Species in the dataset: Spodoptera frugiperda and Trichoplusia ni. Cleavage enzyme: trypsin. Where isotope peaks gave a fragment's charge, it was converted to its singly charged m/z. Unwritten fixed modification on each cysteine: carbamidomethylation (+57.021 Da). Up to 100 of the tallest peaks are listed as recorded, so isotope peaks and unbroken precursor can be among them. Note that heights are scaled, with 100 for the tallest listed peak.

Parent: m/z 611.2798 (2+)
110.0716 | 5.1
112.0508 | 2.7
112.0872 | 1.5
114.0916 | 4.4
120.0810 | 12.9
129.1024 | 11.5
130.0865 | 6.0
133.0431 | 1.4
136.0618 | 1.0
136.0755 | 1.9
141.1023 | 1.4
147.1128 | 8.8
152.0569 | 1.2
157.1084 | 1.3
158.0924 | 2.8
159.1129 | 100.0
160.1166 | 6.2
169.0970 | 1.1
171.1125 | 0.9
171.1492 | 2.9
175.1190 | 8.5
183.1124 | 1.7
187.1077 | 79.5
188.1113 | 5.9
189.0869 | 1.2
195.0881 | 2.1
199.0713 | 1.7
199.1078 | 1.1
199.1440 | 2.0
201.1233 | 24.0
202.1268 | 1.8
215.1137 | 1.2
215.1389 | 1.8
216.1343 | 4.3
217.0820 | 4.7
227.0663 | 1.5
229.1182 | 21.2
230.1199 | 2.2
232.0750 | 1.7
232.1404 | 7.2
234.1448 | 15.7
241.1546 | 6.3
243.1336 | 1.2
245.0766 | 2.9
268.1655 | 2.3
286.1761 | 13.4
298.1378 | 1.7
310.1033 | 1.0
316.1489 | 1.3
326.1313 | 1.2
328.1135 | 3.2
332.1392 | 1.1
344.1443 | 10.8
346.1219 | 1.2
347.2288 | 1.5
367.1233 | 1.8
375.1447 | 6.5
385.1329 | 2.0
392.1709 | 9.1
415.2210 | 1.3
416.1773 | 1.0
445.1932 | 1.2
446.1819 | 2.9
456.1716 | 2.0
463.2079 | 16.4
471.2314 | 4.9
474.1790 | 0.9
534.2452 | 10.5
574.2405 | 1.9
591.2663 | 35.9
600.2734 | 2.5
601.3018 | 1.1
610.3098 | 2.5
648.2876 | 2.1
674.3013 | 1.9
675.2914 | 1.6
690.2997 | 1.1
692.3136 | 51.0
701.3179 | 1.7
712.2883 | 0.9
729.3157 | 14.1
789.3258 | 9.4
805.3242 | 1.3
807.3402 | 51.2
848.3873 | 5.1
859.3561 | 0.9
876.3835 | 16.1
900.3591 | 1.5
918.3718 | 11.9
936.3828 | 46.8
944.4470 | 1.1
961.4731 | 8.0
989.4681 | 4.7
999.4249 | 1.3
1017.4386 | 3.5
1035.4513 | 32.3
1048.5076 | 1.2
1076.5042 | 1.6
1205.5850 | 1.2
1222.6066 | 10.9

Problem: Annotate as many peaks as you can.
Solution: 159.1129 a2+; 187.1077 b2+; 807.3402 y8+; 692.3136 y7+; 936.3828 y9+; 591.2663 y6+; 1035.4513 y10+; 201.1233 VE-CO internal; 229.1182 VE internal; 463.2079 y4+; 286.1761 b3+; 918.3718 y9-H2O+; 344.1443 VED internal; 534.2452 y5+; 789.3258 y8-H2O+; 392.1709 y3+; 175.1190 y1+; 232.1404 y2+; 375.1447 y3-NH3+; 160.1166 a2+ isotope; 188.1113 b2+ isotope; 217.0820 DT internal; 1017.4386 y10-H2O+; 328.1135 EDT-H2O internal; 171.1492 VV-CO internal; 446.1819 y4-NH3+; 245.0766 ED internal; 158.0924 y1-NH3+; 268.1655 b3-H2O+; 230.1199 VE internal isotope; 199.1440 VV internal; 574.2405 y6-NH3+; 674.3013 y7-H2O+; 202.1268 VE-CO internal isotope; 199.0713 DT-H2O internal; 232.0750 AC internal; 675.2914 y7-NH3+; 112.0872 Imm-R-NH3; 227.0663 ED-H2O internal; 133.0431 Imm-C(cam); 157.1084 y1-H2O+; 415.2210 b4+; 215.1137 y2-NH3+; 189.0869 DT-CO internal; 445.1932 VEDT internal; 346.1219 EDT internal; 169.0970 b2-H2O+

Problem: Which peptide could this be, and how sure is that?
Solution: SVVEDTGAACGR, firm, 99%